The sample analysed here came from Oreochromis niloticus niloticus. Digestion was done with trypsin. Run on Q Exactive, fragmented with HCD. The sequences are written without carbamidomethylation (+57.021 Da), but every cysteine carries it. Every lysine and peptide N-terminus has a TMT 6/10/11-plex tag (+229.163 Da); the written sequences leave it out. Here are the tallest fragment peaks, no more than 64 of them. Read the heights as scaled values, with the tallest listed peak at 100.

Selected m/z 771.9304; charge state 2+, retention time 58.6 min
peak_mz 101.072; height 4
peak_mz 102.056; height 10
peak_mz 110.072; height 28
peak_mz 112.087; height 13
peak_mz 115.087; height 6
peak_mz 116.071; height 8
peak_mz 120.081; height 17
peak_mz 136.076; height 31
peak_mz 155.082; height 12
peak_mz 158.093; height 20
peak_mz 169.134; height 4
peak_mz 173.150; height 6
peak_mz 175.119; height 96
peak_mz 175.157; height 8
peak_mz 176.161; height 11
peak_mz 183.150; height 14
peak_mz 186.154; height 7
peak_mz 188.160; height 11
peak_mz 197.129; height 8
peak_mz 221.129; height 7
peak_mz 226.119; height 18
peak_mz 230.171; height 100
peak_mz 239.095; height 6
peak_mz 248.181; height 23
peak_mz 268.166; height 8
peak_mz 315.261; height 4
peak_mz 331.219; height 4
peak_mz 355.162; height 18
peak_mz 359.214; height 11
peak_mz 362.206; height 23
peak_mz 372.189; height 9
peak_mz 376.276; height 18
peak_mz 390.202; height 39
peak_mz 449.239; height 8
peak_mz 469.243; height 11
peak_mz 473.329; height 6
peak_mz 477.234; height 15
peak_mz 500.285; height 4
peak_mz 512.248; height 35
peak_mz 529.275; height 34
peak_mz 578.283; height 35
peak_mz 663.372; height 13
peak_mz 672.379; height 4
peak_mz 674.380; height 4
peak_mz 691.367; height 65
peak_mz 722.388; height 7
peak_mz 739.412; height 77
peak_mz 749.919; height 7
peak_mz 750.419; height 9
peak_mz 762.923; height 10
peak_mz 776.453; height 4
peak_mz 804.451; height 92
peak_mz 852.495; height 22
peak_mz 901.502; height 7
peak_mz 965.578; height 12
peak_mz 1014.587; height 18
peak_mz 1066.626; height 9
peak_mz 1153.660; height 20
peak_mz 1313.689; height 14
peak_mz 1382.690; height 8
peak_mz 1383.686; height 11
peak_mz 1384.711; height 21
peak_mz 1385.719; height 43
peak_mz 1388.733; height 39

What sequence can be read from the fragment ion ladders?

Precursor neutral mass is 1541.846 Da (m/z 771.9304, charge state 2+).

y series, read from the C-terminus, starting from water plus a proton (19.018):
y1 175.119: +156.101 = R
y ion 529.275: +354.156 = residues left unassigned
y ion 739.412: +210.137 = possibly L/I + P
y ion 852.495: +113.083 = L/I
y ion 965.578: +113.083 = L/I
y ion 1066.626: +101.048 = T
y ion 1153.660: +87.034 = S
Step from the final y ion to the whole peptide (MH+): 389.19 = C(+57.02) with the terminal +229.16

b series, N-terminal residue first, counted from a proton (1.007):
b1 390.202: +389.195 = C(+57.02) with the terminal +229.16
b2 477.234: +87.032 = S
b3 578.283: +101.049 = T
b4 691.367: +113.084 = L/I
b5 804.451: +113.084 = L/I
b6 901.502: +97.051 = P
b7 1014.587: +113.085 = L/I

That gives CSTLLPL{354.156}R; these steps do not settle the rest. L = Leu or Ile.

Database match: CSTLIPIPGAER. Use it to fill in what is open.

PGAE accounts for the 354.156 gap (calc. 354.154).
The whole peptide comes to 1541.844 Da, against 1541.846 measured.

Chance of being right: 99%
Ion assignments: 102.06 (immonium E); 112.09 (immonium R-NH3); 155.08 (PG internal); 158.09 (y1-NH3); 175.12 (y1); 226.12 (PGA internal); 230.17 (whole tag); 268.17 (IPG internal); 355.16 (PGAE internal); 362.21 (a1); 390.20 (b1); 449.24 (a2); 477.23 (b2); 512.25 (y5-NH3); 529.28 (y5); 578.28 (b3); 663.37 (a4); 691.37 (b4); 722.39 (y7-NH3); 739.41 (y7); 762.92 (prec-H2O++); 776.45 (a5); 804.45 (b5); 852.50 (y8); 901.50 (b6); 965.58 (y9); 1014.59 (b7); 1066.63 (y10); 1153.66 (y11)